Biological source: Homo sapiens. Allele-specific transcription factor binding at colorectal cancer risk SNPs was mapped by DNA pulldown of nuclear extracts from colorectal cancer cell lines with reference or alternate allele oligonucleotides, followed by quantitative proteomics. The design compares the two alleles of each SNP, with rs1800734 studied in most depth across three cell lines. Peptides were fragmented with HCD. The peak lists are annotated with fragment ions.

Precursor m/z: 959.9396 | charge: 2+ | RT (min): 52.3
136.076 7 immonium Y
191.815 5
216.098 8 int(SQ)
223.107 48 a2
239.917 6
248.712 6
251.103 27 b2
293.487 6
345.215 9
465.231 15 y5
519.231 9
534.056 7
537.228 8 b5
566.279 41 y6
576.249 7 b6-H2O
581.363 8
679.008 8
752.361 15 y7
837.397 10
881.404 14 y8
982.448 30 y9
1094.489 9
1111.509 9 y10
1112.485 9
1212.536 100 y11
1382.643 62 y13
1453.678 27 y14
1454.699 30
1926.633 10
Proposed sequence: SYSQAGITETEWTSGSSK
Reliability: 99%
Modified residues: none
Chemical formula: C81H123N21O33
Theoretical neutral mass: 1917.8592 Da
Matched intensity: 76%
Bonds covered: 10 of 17
Protein: Lamina-associated polypeptide 2, isoforms beta/gamma (TMPO, P42167)
Protein positions: 222-239
Protein's organism: Homo sapiens
Precursor neutral mass: 1917.865 Da